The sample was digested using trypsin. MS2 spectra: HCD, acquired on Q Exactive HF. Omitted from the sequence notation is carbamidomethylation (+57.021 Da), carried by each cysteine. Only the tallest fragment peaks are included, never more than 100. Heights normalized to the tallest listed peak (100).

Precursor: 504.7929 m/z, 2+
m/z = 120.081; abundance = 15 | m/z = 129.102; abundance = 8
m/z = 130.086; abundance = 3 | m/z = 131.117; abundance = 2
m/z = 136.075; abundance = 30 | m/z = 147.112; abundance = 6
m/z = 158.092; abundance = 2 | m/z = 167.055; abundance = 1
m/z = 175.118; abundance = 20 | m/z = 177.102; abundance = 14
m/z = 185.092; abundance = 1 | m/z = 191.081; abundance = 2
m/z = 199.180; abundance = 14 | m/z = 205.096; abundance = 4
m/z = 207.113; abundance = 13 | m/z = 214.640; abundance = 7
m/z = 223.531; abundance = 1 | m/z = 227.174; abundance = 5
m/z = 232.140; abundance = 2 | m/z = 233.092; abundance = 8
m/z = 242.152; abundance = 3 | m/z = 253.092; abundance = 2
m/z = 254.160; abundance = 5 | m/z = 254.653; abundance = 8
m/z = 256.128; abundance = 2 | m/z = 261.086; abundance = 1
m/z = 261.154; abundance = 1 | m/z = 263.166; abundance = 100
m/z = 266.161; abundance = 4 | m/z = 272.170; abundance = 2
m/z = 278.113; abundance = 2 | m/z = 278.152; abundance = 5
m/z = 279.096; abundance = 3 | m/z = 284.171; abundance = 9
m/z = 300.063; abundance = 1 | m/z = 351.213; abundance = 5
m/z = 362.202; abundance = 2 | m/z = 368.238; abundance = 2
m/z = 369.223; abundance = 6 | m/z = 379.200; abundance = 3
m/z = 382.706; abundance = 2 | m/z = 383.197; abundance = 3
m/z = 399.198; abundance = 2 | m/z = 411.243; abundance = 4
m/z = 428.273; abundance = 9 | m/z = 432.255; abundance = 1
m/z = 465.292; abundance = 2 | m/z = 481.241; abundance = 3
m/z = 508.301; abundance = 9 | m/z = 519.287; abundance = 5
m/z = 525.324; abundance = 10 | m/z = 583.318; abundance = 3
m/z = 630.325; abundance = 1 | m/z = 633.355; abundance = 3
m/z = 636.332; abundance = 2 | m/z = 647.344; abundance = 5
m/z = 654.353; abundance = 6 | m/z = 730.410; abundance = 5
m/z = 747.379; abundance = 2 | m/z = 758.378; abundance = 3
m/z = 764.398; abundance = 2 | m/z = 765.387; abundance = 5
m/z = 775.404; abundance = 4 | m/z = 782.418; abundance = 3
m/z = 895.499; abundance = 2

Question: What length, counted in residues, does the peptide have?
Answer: The peptide is 9 residues long.

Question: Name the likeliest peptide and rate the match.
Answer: ILQAALDHK
Confidence: confident, 99%
Competing matches: -

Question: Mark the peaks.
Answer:
| m/z | ion |
|---|---|
| 129.102 | y1-H2O |
| 130.086 | y1-NH3 |
| 147.112 | y1 |
| 199.180 | a2 |
| 227.174 | b2 |
| 266.161 | y2-H2O |
| 284.171 | y2 |
| 382.706 | y7-H2O++ |
| 383.197 | y7-NH3++ |
| 399.198 | y3 |
| 583.318 | y5 |
| 654.353 | y6 |
| 764.398 | y7-H2O |
| 765.387 | y7-NH3 |
| 782.418 | y7 |
| 895.499 | y8 |
Further peaks fit a co-eluting peptide: SFQQSSLGR (2+), giving y1 175.118, y2 232.140, y4 432.255, y5 519.287, y6 647.344, y7 775.404